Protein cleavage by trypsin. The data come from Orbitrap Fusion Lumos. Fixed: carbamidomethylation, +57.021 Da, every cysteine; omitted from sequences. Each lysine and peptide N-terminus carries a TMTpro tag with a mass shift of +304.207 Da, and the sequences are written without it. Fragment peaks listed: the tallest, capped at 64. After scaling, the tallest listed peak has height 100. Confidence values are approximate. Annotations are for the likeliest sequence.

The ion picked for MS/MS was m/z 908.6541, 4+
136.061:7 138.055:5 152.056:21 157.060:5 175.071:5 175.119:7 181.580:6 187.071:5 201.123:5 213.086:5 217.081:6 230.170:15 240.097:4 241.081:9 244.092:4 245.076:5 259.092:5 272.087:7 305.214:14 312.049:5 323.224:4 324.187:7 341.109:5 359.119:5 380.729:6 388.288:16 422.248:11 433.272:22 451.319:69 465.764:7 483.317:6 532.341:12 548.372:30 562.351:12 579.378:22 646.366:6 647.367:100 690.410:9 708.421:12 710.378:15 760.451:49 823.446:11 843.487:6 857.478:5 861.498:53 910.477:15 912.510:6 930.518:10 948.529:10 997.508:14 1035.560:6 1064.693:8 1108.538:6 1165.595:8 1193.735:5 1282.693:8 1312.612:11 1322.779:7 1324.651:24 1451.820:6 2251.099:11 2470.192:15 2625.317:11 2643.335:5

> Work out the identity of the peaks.
mz,ion
451.319,y(1)
579.378,y(2)
708.421,y(3)
823.446,y(4)
910.477,y(5)
997.508,y(6)
1312.612,y(9)
433.272,b(1)
532.341,b(2)
647.367,b(3)
760.451,b(4)
861.498,b(5)
948.529,b(6)
1035.560,b(7)
1324.651,b(10)
562.351,y(2)-NH3
690.410,y(3)-H2O
1108.538,y(7)-H2O
843.487,b(5)-H2O
930.518,b(6)-H2O
157.060,internal SS-H2O
175.071,internal SS
187.071,internal GE
217.081,internal ES
241.081,internal EE-H2O
244.092,internal DQ
245.076,internal DE
259.092,internal EE
359.119,internal DDQ
305.214,tag ion

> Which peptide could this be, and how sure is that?
QVDITSSSSDIGDDDQNS(ph)AGEESSDEQK (very likely) / QVDITSSS(ph)SDIGDDDQNSAGEESSDEQK (long shot)
The fragments leave the site open.